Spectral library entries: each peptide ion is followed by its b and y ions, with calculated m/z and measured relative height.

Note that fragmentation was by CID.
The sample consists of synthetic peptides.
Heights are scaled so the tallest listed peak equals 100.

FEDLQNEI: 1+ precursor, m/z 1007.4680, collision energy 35
* Mz 375.187 Int 1 y3
* Mz 392.145 Int 12 b3
* Mz 503.246 Int 16 y4
* Mz 505.229 Int 4 b4
* Mz 616.330 Int 12 y5
* Mz 633.288 Int 30 b5
* Mz 731.357 Int 16 y6
* Mz 747.331 Int 18 b6
* Mz 860.400 Int 7 y7
* Mz 876.373 Int 100 b7

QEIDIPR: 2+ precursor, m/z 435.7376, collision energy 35
* Mz 175.119 Int 2 y1
* Mz 258.108 Int 6 b2
* Mz 272.172 Int 100 y2
* Mz 307.187 Int 16 y5 2+
* Mz 371.193 Int 4 b3
* Mz 385.256 Int 24 y3
* Mz 486.219 Int 4 b4
* Mz 500.283 Int 35 y4
* Mz 599.304 Int 2 b5
* Mz 613.367 Int 15 y5
* Mz 742.409 Int 1 y6

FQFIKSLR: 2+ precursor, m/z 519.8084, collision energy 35
* Mz 175.119 Int 3 y1
* Mz 252.169 Int 1 y4 2+
* Mz 276.134 Int 37 b2
* Mz 288.203 Int 2 y2
* Mz 308.711 Int 1 y5 2+
* Mz 332.694 Int 1 b5 2+
* Mz 375.235 Int 19 y3
* Mz 376.211 Int 3 b6 2+
* Mz 382.245 Int 24 y6 2+
* Mz 423.203 Int 18 b3
* Mz 446.274 Int 11 y7 2+
* Mz 503.330 Int 38 y4
* Mz 536.287 Int 4 b4
* Mz 616.414 Int 33 y5
* Mz 664.382 Int 1 b5
* Mz 751.414 Int 1 b6
* Mz 763.482 Int 100 y6
* Mz 864.498 Int 2 b7
* Mz 891.541 Int 2 y7

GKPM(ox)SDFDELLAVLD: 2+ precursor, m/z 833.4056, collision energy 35
* Mz 247.129 Int 4 y2
* Mz 283.176 Int 1 b3
* Mz 346.197 Int 6 y3
* Mz 390.173 Int 1 b7 2+
* Mz 417.234 Int 6 y4
* Mz 430.212 Int 4 b4
* Mz 512.208 Int 1 b9 2+
* Mz 517.244 Int 3 b5
* Mz 530.318 Int 5 y5
* Mz 568.750 Int 29 b10 2+
* Mz 625.292 Int 8 b11 2+
* Mz 632.271 Int 11 b6
* Mz 643.403 Int 3 y6
* Mz 660.811 Int 71 b12 2+
* Mz 710.345 Int 100 b13 2+
* Mz 766.887 Int 48 b14 2+
* Mz 772.445 Int 3 y7
* Mz 779.339 Int 7 b7
* Mz 887.472 Int 1 y8
* Mz 894.366 Int 8 b8
* Mz 1023.409 Int 9 b9
* Mz 1034.540 Int 1 y9
* Mz 1136.493 Int 33 b10
* Mz 1149.567 Int 1 y10
* Mz 1236.599 Int 3 y11
* Mz 1249.577 Int 34 b11
* Mz 1320.614 Int 40 b12
* Mz 1419.682 Int 19 b13
* Mz 1480.688 Int 7 y13
* Mz 1532.766 Int 1 b14

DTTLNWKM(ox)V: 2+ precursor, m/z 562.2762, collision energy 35
* Mz 217.082 Int 8 b2
* Mz 265.122 Int 18 y2
* Mz 290.152 Int 1 y4 2+
* Mz 318.130 Int 8 b3
* Mz 347.173 Int 1 y5 2+
* Mz 393.217 Int 32 y3
* Mz 430.219 Int 4 b7 2+
* Mz 431.214 Int 18 b4
* Mz 454.239 Int 26 y7 2+
* Mz 503.737 Int 73 b8 2+
* Mz 504.763 Int 47 y8 2+
* Mz 545.257 Int 32 b5
* Mz 579.296 Int 36 y4
* Mz 693.339 Int 100 y5
* Mz 731.336 Int 27 b6
* Mz 806.423 Int 25 y6
* Mz 859.431 Int 35 b7
* Mz 907.471 Int 28 y7
* Mz 1006.466 Int 18 b8
* Mz 1008.518 Int 1 y8

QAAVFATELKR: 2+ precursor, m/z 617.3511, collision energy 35
* Mz 175.119 Int 2 y1
* Mz 200.103 Int 5 b2
* Mz 271.140 Int 13 b3
* Mz 303.214 Int 5 y2
* Mz 359.216 Int 1 y6 2+
* Mz 370.208 Int 8 b4
* Mz 416.298 Int 11 y3
* Mz 432.751 Int 17 y7 2+
* Mz 482.285 Int 7 y8 2+
* Mz 517.803 Int 30 y9 2+
* Mz 530.295 Int 2 b10 2+
* Mz 545.341 Int 11 y4
* Mz 553.322 Int 7 y10 2+
* Mz 588.314 Int 3 b6
* Mz 646.388 Int 32 y5
* Mz 689.362 Int 1 b7
* Mz 717.425 Int 55 y6
* Mz 818.404 Int 2 b8
* Mz 864.494 Int 100 y7
* Mz 931.488 Int 3 b9
* Mz 963.562 Int 25 y8
* Mz 1034.599 Int 25 y9
* Mz 1059.583 Int 3 b10
* Mz 1105.636 Int 1 y10

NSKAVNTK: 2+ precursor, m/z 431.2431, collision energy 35
* Mz 147.113 Int 10 y1
* Mz 201.111 Int 8 b4 2+
* Mz 202.082 Int 10 b2
* Mz 231.140 Int 6 y4 2+
* Mz 248.160 Int 9 y2
* Mz 330.706 Int 30 y6 2+
* Mz 358.190 Int 7 b7 2+
* Mz 362.203 Int 17 y3
* Mz 374.222 Int 71 y7 2+
* Mz 401.214 Int 14 b4
* Mz 461.272 Int 28 y4
* Mz 500.283 Int 11 b5
* Mz 532.309 Int 100 y5
* Mz 614.326 Int 5 b6
* Mz 660.404 Int 41 y6
* Mz 715.373 Int 10 b7
* Mz 747.436 Int 11 y7

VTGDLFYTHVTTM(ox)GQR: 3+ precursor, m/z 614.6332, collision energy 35
* Mz 175.119 Int 1 y1
* Mz 201.123 Int 6 b2
* Mz 254.121 Int 1 y4 2+
* Mz 258.145 Int 1 b3
* Mz 303.178 Int 1 y2
* Mz 304.645 Int 1 y5 2+
* Mz 355.169 Int 3 y6 2+
* Mz 360.199 Int 2 y3
* Mz 373.172 Int 5 b4
* Mz 404.703 Int 1 y7 2+
* Mz 473.232 Int 2 y8 2+
* Mz 486.256 Int 7 b5
* Mz 507.234 Int 3 y4
* Mz 517.751 Int 4 b9 2+
* Mz 523.756 Int 6 y9 2+
* Mz 567.285 Int 4 b10 2+
* Mz 605.288 Int 29 y10 2+
* Mz 608.282 Int 15 y5
* Mz 633.324 Int 2 b6
* Mz 668.333 Int 1 b12 2+
* Mz 709.330 Int 4 y6
* Mz 735.364 Int 11 y12 2+
* Mz 741.850 Int 2 b13 2+
* Mz 770.361 Int 1 b14 2+
* Mz 792.877 Int 7 y13 2+
* Mz 796.388 Int 2 b7
* Mz 808.398 Int 1 y7
* Mz 821.388 Int 100 y14 2+
* Mz 834.390 Int 1 b15 2+
* Mz 871.912 Int 25 y15 2+
* Mz 897.435 Int 1 b8
* Mz 945.457 Int 1 y8
* Mz 1034.494 Int 1 b9
* Mz 1209.568 Int 1 y10
* Mz 1234.610 Int 1 b11

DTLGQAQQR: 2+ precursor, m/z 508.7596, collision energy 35
* Mz 175.119 Int 6 y1
* Mz 217.082 Int 9 b2
* Mz 251.640 Int 1 y4 2+
* Mz 303.178 Int 22 y2
* Mz 315.670 Int 2 y5 2+
* Mz 330.166 Int 8 b3
* Mz 344.180 Int 3 y6 2+
* Mz 387.187 Int 17 b4
* Mz 400.722 Int 95 y7 2+
* Mz 431.236 Int 35 y3
* Mz 502.273 Int 61 y4
* Mz 515.246 Int 14 b5
* Mz 586.283 Int 18 b6
* Mz 630.332 Int 27 y5
* Mz 687.353 Int 100 y6
* Mz 714.342 Int 12 b7
* Mz 800.437 Int 14 y7
* Mz 842.400 Int 8 b8

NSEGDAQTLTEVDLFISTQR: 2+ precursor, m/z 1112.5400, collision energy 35
* Mz 331.125 Int 1 b3
* Mz 388.146 Int 1 b4
* Mz 404.225 Int 5 y3
* Mz 491.257 Int 66 y4
* Mz 503.173 Int 6 b5
* Mz 574.210 Int 6 b6
* Mz 604.320 Int 44 y10 2+
* Mz 604.341 Int 44 y5
* Mz 702.269 Int 10 b7
* Mz 711.385 Int 1 y12 2+
* Mz 751.410 Int 81 y6
* Mz 803.317 Int 3 b8
* Mz 825.938 Int 2 y14 2+
* Mz 861.457 Int 4 y15 2+
* Mz 864.494 Int 37 y7
* Mz 916.401 Int 18 b9
* Mz 918.971 Int 5 y16 2+
* Mz 947.481 Int 14 y17 2+
* Mz 979.521 Int 81 y8
* Mz 1012.003 Int 14 y18 2+
* Mz 1017.448 Int 18 b10
* Mz 1055.519 Int 7 y19 2+
* Mz 1078.589 Int 49 y9
* Mz 1146.491 Int 12 b11
* Mz 1207.632 Int 45 y10
* Mz 1245.559 Int 25 b12
* Mz 1308.679 Int 100 y11
* Mz 1360.586 Int 17 b13
* Mz 1421.763 Int 36 y12
* Mz 1473.670 Int 21 b14
* Mz 1522.811 Int 49 y13
* Mz 1620.739 Int 17 b15
* Mz 1650.870 Int 14 y14
* Mz 1721.907 Int 13 y15
* Mz 1733.823 Int 21 b16
* Mz 1820.855 Int 4 b17
* Mz 1836.934 Int 4 y16
* Mz 1893.955 Int 5 y17
* Mz 1921.903 Int 1 b18

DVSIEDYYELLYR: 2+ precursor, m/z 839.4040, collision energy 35
* Mz 302.135 Int 5 b3
* Mz 338.182 Int 32 y2
* Mz 415.219 Int 8 b4
* Mz 451.266 Int 24 y3
* Mz 510.263 Int 2 y7 2+
* Mz 544.261 Int 9 b5
* Mz 564.350 Int 23 y4
* Mz 567.777 Int 1 y8 2+
* Mz 632.298 Int 6 y9 2+
* Mz 659.288 Int 5 b6
* Mz 688.840 Int 5 y10 2+
* Mz 693.393 Int 23 y5
* Mz 732.356 Int 24 y11 2+
* Mz 781.891 Int 7 y12 2+
* Mz 822.352 Int 35 b7
* Mz 856.456 Int 35 y6
* Mz 985.415 Int 13 b8
* Mz 1019.520 Int 20 y7
* Mz 1114.458 Int 11 b9
* Mz 1134.547 Int 46 y8
* Mz 1227.542 Int 17 b10
* Mz 1263.589 Int 100 y9
* Mz 1340.626 Int 26 b11
* Mz 1376.673 Int 15 y10
* Mz 1463.705 Int 15 y11
* Mz 1503.689 Int 7 b12